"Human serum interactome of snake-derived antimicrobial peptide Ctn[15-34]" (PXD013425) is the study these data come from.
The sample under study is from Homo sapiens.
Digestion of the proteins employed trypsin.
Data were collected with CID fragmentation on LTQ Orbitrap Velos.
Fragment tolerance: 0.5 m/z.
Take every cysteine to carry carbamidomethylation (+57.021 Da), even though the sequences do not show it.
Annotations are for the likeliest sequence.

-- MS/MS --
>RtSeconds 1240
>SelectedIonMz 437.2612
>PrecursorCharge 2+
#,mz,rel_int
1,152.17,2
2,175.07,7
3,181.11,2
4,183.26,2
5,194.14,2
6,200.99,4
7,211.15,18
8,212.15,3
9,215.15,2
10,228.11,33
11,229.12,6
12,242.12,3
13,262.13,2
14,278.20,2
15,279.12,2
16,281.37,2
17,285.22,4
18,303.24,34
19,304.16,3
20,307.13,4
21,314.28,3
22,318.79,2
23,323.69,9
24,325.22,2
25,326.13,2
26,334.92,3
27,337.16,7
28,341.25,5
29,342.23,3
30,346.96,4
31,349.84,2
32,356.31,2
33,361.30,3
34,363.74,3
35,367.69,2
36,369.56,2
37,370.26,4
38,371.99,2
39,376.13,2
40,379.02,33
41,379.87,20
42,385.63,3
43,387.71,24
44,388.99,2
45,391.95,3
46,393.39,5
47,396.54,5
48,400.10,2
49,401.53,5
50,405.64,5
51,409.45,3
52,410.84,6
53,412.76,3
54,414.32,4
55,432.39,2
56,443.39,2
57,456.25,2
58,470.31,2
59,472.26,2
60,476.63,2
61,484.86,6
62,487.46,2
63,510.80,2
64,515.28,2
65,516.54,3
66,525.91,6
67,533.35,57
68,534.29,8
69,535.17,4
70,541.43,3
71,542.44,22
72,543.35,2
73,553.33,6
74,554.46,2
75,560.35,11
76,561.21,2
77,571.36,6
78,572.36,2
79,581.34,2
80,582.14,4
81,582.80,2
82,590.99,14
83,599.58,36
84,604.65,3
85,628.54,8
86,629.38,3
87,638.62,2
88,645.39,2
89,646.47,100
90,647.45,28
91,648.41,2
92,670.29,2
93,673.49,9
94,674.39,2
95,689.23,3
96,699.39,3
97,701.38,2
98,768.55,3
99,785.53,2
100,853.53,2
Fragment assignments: 175.07: y1 +R; 303.24: y2 +K; 432.39: y3 +E; 533.35: y4 +T; 646.47: y5 +L; 323.69: y5^2; 387.71: y6^2 +Q; 228.11: b2 +VQ; 341.25: b3 +L; 571.36: b5 +TE; 699.39: b6 +K; 285.22: y2-18; 515.28: y4-18; 211.15: b2-17; 553.33: b5-18; 534.29: y4 M+1; 554.46: b5-18 M+1; 572.36: b5 M+1; 647.45: y5 M+1
Call: VQLTEKR, 0.99
Modifications: none | Calculated mass: 872.5080 Da | Mass error: -0.1 ppm | Explained intensity: 49% | Bond coverage: 6 of 6 | From protein: Complement C3 (C3, P01024) | Measured neutral mass: 872.508 Da